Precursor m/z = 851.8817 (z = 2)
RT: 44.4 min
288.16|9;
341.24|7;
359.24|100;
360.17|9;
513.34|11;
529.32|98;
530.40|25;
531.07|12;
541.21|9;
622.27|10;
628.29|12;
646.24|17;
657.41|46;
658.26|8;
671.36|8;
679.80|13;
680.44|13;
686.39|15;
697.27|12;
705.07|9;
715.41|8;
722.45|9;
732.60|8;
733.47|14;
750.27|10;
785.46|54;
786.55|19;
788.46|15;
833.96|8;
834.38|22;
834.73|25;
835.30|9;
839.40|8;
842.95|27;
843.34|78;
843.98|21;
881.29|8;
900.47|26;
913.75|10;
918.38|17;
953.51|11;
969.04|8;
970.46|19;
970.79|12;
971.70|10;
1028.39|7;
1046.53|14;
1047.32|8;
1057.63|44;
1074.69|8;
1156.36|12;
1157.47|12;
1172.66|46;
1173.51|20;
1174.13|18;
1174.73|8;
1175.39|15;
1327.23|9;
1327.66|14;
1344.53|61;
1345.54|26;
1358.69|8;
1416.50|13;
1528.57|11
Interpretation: GGDDGEDSGQQQGIALR [almost certain, 99%]
PTMs: none; Molecular formula: C66H107N23O30; Calculated monoisotopic mass: 1701.7554 Da; Share of listed intensity explained: 66%; Cleavages seen: 11 of 16; Source protein: C3H1-type domain-containing protein (AB1Y20_000366, A0AB34K7Q1); Location: 98-114; Organism: Prymnesium parvum; Neutral mass: 1701.749 Da; Residues whose order the peaks leave open: G1-D4, G5-E6, G13-I14
Interpreted peaks:
y2+	288.16
y3+	359.24
y5+	529.32
y6+	657.41
y7+	785.46
y8+	913.75
y9+	970.46
y10+	1057.63
y11+	1172.66
y13+	1358.69
y13++	679.80
b6+	531.07
b7+	646.24
b10+	918.38
b11+	1046.53
b14+	1344.53
b16+	1528.57
y3-H2O+	341.24
y9-NH3+	953.51
b6-H2O+	513.34
b7-H2O+	628.29
b11-H2O+	1028.39
b12-H2O+	1156.36
precursor-H2O++	843.34
y3+ isotope	360.17
y5+ isotope	530.40
y6+ isotope	658.26
y7+ isotope	786.55
y11+ isotope	1173.51
b14+ isotope	1345.54

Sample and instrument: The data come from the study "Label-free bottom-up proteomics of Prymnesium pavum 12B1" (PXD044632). In terms of species, the sample is from Prymnesium parvum. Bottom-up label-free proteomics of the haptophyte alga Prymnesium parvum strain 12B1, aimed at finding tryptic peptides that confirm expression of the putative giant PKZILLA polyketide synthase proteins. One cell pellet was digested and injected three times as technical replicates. The sample: strain: 12B1; material: lyophilized cell pellet; extract: tryptic peptides (urea/SDS lysate). The protease here was trypsin. Acquisition details: instrument Orbitrap Fusion, fragmentation CID. Expect fragment mass errors of up to 0.5 m/z.